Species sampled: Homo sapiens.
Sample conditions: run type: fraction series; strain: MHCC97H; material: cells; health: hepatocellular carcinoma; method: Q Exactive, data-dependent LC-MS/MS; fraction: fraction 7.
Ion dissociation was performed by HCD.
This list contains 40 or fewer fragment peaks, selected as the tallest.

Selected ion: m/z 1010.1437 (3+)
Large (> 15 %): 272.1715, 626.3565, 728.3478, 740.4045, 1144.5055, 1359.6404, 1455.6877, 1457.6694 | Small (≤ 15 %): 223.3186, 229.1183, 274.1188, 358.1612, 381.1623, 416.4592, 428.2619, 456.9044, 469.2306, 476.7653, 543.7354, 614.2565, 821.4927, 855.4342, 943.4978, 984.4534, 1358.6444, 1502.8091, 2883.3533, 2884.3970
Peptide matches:
- VEEVNWASWEQTLPTLC[Carbamidomethyl]EDPSGAGVPR selected as M+1 (fairly confident, 90%)
PTMs: carbamidomethylation on C17; Matched intensity: 69%; Source protein: Transient receptor potential cation channel subfamily V member 2 (TRPV2, Q9Y5S1); Residues: 706-732; Neutral mass: 3027.409 Da (M+1 peak)
Peaks accounted for: 740.4045: y8; 1455.6877: y14; 728.3478: y14(2+); 272.1715: y2; 1144.5055: y11; 1359.6404: y13 M+1; 1358.6444: y13; 855.4342: y9; 358.1612: b3; 428.2619: y4; 274.1188: int. SW; 229.1183: b2